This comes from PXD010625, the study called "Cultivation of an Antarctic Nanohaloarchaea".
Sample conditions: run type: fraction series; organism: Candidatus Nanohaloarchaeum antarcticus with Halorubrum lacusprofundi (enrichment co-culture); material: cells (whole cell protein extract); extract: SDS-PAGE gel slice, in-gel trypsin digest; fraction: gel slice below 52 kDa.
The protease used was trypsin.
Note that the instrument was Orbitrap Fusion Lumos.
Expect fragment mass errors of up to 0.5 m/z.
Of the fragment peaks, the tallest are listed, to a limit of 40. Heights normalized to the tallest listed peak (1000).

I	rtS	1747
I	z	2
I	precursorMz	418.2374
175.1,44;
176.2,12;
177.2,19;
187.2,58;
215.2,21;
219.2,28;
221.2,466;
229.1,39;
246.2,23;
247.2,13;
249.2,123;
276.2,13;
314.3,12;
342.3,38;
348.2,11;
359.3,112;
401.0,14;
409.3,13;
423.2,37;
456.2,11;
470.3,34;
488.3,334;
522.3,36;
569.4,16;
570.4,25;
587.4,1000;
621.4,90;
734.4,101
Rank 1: TFVELAR (0.99)
Backbone bonds with an ion: 6 of 6 | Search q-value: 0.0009 | Neutral mass: 834.460 Da | Residues the ladder does not order: none
Assigned peaks: y1 175.1 | a2 221.2 | y2-NH3 229.1 | y2 246.2 | b2 249.2 | y3-NH3 342.3 | b3 348.2 | y3 359.3 | y4-H2O 470.3 | y4 488.3 | y5-H2O 569.4 | y5-NH3 570.4 | y5 587.4 | y6 734.4